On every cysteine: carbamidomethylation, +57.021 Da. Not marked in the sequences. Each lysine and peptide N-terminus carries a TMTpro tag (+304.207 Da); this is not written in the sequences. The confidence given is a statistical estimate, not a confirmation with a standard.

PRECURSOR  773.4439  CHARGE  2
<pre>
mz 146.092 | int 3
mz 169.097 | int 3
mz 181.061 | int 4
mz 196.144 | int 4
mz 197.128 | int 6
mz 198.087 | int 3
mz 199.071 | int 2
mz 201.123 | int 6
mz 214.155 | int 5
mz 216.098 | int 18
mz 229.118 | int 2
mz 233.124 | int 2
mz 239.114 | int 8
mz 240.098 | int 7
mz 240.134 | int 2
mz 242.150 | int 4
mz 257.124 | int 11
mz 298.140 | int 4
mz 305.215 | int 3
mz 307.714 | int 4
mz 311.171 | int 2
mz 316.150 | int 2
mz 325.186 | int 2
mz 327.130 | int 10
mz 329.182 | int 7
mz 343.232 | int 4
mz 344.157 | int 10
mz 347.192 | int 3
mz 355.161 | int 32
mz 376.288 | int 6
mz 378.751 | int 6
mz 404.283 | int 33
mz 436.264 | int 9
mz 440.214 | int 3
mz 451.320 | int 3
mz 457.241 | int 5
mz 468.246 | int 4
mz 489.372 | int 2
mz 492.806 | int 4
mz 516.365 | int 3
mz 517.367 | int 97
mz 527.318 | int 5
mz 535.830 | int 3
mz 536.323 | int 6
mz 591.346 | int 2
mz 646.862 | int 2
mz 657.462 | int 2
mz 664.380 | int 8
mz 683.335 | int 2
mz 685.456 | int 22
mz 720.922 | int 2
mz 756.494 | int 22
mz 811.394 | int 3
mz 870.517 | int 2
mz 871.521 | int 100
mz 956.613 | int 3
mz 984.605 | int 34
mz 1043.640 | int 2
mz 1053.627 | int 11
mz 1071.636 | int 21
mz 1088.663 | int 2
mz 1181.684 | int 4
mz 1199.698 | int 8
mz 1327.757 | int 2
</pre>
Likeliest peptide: VIPAADLSQQIS, probability 0.99
Share of listed intensity explained: 80%; Cleavages seen: 9 of 11; From protein: Glycogen phosphorylase, brain form (Pygb, Q8CI94); Protein's organism: Mus musculus; Observed mass: 1544.873 Da; Residues whose order the peaks leave open: P3-A4, I11-S12
What each peak is:
871.521: b6
517.367: b2
984.605: b7
404.283: b1
355.161: internal PAAD
685.456: b4
756.494: b5
1071.636: b8
216.098: internal SQ
257.124: internal QQ
1053.627: b8-H2O
344.157: internal SQQ
1199.698: b9
329.182: y3-H2O
201.123: y2-H2O
376.288: a1
457.241: y4-H2O
214.155: internal QI-CO
1181.684: b9-H2O
298.140: internal DLS-H2O
468.246: internal PAADL
242.150: internal QI
305.215: cleaved tag
956.613: a7
169.097: internal PA
198.087: internal SQ-H2O
347.192: y3
1327.757: b10
489.372: a2
316.150: internal DLS
1043.640: a8
240.134: internal PAA
229.118: internal DL
657.462: a4

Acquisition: organism=Mus musculus. Sample details: extract: streptavidin-enriched biotinylated proteins; fraction: fraction 5. Digested with trypsin. Peptide fragmentation: HCD.